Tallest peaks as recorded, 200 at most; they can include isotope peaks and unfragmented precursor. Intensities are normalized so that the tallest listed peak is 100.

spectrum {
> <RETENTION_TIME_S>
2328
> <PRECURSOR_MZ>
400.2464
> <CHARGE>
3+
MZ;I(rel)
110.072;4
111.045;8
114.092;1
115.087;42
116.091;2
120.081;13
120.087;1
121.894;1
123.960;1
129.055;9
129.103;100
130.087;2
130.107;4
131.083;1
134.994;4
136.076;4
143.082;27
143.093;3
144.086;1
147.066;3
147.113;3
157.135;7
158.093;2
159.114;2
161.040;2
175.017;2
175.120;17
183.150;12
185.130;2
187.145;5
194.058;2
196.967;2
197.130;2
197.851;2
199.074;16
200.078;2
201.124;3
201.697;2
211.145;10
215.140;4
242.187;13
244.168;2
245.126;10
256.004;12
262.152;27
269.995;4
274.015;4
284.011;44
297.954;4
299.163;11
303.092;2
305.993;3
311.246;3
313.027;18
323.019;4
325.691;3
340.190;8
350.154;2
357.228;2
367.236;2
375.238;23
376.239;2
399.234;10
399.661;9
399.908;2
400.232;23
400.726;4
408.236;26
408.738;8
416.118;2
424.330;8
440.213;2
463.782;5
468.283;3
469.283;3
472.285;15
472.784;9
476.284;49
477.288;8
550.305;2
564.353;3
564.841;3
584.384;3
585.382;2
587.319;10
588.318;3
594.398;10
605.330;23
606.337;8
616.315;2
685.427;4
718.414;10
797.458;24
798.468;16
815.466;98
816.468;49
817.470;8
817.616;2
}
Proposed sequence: AALKPLETLSR (confidence 0.99)
Modified residues: none; Elemental formula: C53H95N15O16; Intensity explained: 60%; Cleavages seen: 9 of 10; Order not shown by the fragments: none
Ions assigned: y_7 = 815.466; y_4 = 476.284; y_7 13C = 816.468; a_2 = 115.087; b_2 = 143.082; y_2 = 262.152; y_7^2 = 408.236; y_7-H2O = 797.458; y_3 = 375.238; y_5 = 605.330; y_1 = 175.120; y_7-H2O 13C = 798.468; y_8^2 = 472.285; LK internal = 242.187; PL-CO internal = 183.150; b_6 = 594.398; PL internal = 211.145; y_2-NH3 = 245.126; y_6 = 718.414; y_5-H2O = 587.319; y_8^2 13C = 472.784; PLE internal = 340.190; y_7^2 13C = 408.738; y_7 13C2 = 817.470; y_5 13C = 606.337; y_4 13C = 477.288; AL-CO internal = 157.135; TL-CO internal = 187.145; TL internal = 215.140; KPLE internal = 468.283; y_5-H2O 13C = 588.318; LS internal = 201.124; y_3-H2O = 357.228; y_3 13C = 376.239; b_4-NH3 = 367.236; TL-H2O internal = 197.130; AL internal = 185.130; a_2 13C = 116.091; y_1-NH3 = 158.093; b_2 13C = 144.086

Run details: The biological material was derived from Homo sapiens. Fragment ions were generated by HCD.